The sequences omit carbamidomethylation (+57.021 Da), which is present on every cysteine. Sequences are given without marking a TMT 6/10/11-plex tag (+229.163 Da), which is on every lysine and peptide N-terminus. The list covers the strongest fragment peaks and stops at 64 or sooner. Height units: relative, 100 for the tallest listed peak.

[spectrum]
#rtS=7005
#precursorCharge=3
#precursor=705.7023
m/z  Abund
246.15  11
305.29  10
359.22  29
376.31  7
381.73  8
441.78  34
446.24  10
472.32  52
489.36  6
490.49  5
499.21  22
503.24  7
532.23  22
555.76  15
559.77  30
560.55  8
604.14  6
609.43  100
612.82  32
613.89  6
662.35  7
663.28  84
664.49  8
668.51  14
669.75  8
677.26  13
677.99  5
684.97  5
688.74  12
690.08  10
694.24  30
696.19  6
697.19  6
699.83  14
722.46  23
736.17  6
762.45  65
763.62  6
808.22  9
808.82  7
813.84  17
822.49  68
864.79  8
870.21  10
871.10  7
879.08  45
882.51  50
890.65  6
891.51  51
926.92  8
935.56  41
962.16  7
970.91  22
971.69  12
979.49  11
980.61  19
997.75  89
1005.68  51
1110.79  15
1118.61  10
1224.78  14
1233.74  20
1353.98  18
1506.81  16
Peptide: TSNMVENLDCLHLLAR
Confidence in the match: confident, 99%
Modified residues: only the fixed ones
Bonds covered: 13 of 15
Protein: Coatomer subunit delta (PAPYR_2526, A0ABQ8UPJ9)
Protein positions: 73-88
Annotated peaks: 246.15 is y2+; 359.22 is y3+; 472.32 is y4+; 609.43 is y5+; 305.29 is y5++; 722.46 is y6+; 882.51 is y7+; 441.78 is y7++; 997.75 is y8+; 499.21 is y8++; 1110.79 is y9+; 555.76 is y9++; 1224.78 is y10+; 612.82 is y10++; 1353.98 is y11+; 677.26 is y11++; 532.23 is b3+; 663.28 is b4+; 762.45 is b5+; 381.73 is b5++; 891.51 is b6+; 1005.68 is b7+; 1118.61 is b8+; 559.77 is b8++; 1233.74 is b9+; 1506.81 is b11+; 822.49 is b12++; 879.08 is b13++; 935.56 is b14++; 970.91 is b15++; 979.49 is y8-H2O+; 980.61 is y8-NH3+; 668.51 is y11-H2O++; 870.21 is b13-H2O++; 962.16 is b15-H2O++; 813.84 is b12-H2O++ or b12-NH3++; 699.83 is precursor-H2O+++; 763.62 is b5+ iso1

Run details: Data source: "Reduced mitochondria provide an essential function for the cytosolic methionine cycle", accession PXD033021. Source organism: Paratrimastix pyriformis. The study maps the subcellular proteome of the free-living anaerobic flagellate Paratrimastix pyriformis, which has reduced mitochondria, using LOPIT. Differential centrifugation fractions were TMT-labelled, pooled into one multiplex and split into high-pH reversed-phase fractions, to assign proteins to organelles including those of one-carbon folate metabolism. Conditions of this sample: material: cells; tmt channels: differential centrifugation subcellular fractions (LOPIT). The protease used was trypsin. The fragmentation method was CID, and the measurements were made on Orbitrap Fusion. Expect fragment mass errors of up to 0.5 m/z.